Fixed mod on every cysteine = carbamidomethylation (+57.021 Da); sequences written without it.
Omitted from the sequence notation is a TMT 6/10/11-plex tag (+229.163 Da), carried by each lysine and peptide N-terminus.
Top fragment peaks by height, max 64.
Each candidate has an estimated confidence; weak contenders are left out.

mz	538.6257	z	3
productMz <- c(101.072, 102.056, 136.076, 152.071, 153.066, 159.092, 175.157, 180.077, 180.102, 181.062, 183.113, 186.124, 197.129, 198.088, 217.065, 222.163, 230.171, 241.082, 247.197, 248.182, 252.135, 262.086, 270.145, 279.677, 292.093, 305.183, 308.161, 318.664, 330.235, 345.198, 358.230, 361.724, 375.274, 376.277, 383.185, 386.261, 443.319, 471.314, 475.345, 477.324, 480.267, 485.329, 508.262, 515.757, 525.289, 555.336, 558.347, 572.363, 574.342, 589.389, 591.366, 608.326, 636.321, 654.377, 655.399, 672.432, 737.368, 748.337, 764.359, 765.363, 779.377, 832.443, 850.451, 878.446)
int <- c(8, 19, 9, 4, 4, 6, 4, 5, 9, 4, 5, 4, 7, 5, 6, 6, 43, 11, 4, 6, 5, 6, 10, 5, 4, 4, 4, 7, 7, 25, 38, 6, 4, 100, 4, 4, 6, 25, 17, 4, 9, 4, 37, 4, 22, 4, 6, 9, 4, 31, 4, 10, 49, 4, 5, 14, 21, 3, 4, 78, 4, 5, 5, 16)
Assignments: y1 (376.277) | b4 (765.363) | b3 (636.321) | intact tag (230.171) | b2 (508.262) | y3 (589.389) | b1 (345.198) | a4 (737.368) | imm E (102.056) | y2 (475.345) | b5 (878.446) | a3 (608.326) | imm Y (136.076) | y3-NH3 (572.363) | a2 (480.267) | imm Q (101.072) | M(ox)N internal (262.086) | a5 (850.451) | b4-NH3 (748.337)
Possible sequences:
- DYQELM(ox)NVK (99%)
Modified residues: oxidation on M6
Chemical formula: C65[13C]8H118N14[15N]2O22S
Theoretical neutral mass: 1612.8536 Da
Error: +1.0 ppm
Cleavages seen: 8 of 8
Precursor neutral mass: 1612.855 Da
Residues the ladder does not order: none

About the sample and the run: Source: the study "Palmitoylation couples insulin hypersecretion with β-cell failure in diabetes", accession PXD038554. The sample material stems from Mus musculus. Sample conditions: material: pancreatic islets; extract: acyl-RAC palmitoylated protein enrichment. Digestion protease: trypsin. MS/MS acquired on Q Exactive HF.